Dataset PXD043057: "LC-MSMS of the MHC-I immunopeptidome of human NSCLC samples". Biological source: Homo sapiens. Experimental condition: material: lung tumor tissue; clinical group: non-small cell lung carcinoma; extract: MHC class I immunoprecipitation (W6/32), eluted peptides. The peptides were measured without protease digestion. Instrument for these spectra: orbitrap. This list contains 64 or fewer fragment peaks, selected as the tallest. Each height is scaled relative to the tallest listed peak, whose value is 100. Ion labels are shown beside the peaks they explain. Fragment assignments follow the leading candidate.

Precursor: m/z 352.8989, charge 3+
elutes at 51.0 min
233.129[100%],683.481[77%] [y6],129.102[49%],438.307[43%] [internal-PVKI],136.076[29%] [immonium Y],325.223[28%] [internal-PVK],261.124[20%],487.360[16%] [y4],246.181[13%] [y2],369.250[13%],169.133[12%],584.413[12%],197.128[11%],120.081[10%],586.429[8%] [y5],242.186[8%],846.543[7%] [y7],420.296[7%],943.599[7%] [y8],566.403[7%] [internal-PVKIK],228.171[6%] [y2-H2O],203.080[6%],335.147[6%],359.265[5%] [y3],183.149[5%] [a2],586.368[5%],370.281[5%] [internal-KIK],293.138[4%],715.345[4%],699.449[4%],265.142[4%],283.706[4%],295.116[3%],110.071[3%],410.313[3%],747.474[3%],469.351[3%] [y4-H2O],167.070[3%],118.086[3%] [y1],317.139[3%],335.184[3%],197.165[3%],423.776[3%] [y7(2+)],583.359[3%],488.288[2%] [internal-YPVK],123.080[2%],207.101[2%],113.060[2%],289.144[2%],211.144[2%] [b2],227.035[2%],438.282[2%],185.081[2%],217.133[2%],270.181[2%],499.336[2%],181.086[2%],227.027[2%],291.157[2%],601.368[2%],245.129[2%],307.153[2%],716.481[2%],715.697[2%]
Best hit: LPYPVKIKV [99%]
Modified residues: none
Formula: C53H89N11O11
Calculated monoisotopic mass: 1055.6743 Da
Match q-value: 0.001
Protein: Very-long-chain (3R)-3-hydroxyacyl-CoA dehydratase 3 (HACD3, Q9P035)
Position in protein: 314-322
Species: Homo sapiens
Measured neutral mass: 1055.675 Da
Residues the ladder does not order: none